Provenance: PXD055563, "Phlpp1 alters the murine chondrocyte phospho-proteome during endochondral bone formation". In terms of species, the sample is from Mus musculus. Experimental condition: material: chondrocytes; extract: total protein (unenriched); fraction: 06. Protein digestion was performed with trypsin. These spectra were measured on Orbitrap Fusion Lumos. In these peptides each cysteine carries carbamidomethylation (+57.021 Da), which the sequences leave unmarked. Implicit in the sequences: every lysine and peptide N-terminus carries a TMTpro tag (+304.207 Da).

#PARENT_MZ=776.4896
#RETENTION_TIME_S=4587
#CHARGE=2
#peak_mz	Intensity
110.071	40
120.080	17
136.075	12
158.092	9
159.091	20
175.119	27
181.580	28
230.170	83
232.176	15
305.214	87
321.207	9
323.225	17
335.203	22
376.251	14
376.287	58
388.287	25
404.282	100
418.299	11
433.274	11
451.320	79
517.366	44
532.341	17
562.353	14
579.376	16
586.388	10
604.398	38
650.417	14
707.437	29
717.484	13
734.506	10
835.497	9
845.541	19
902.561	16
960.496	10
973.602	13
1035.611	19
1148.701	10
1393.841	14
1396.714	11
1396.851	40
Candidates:
1. VISLQGAQK (confidence 0.99)
Mods: only the fixed ones
Formula: C57[13C]14H124N14[15N]4O19
Monoisotopic mass: 1550.9641 Da
Mass error: +0.3 ppm
Matched intensity: 56%
Cleavages seen: 8 of 8
From protein: Procollagen galactosyltransferase 1 (Colgalt1, Q8K297)
Residues: 495-503
Organism: Mus musculus
Neutral mass: 1550.965 Da
Peak labels:
404.282 → b1
305.214 → tag ion
451.320 → y1
376.287 → a1
517.366 → b2
604.398 → b3
707.437 → y4
845.541 → b5
1035.611 → y7
902.561 → b6
579.376 → y2
650.417 → y3
562.353 → y2-NH3
973.602 → b7
717.484 → b4
1148.701 → y8
586.388 → b3-H2O
835.497 → y5